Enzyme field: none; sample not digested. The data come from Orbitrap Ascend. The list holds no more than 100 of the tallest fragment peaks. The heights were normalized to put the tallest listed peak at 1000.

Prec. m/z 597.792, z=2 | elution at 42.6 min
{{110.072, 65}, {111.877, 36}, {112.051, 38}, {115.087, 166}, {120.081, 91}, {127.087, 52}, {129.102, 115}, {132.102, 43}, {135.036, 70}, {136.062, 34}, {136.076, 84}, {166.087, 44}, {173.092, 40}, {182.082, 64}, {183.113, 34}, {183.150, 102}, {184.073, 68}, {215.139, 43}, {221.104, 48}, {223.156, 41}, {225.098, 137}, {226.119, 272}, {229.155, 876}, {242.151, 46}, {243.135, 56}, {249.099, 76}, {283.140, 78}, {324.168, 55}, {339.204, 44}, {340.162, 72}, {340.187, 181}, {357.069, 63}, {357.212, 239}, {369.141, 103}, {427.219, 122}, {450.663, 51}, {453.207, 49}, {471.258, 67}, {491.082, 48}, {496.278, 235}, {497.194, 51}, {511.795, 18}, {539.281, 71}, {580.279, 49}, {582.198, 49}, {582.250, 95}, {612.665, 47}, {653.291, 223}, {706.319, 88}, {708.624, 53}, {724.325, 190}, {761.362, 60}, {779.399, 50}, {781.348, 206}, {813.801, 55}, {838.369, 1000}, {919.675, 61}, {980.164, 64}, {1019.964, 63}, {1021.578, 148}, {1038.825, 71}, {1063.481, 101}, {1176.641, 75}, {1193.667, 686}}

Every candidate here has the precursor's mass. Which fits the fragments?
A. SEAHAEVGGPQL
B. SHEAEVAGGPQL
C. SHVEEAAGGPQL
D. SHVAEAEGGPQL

The answer is C.

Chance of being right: 0.99
Annotated peaks: 110.072 is imm(H), 132.102 is y1, 225.098 is b2, 242.151 is y2-H2O, 243.135 is y2-NH3, 283.140 is GPQ internal, 324.168 is b3, 339.204 is y3-H2O, 340.162 is GGPQ internal, 340.187 is y3-NH3, 357.212 is y3, 453.207 is b4, 471.258 is y5, 582.250 is b5, 653.291 is b6, 706.319 is b7-H2O, 724.325 is b7, 781.348 is b8, 838.369 is b9, 1063.481 is b11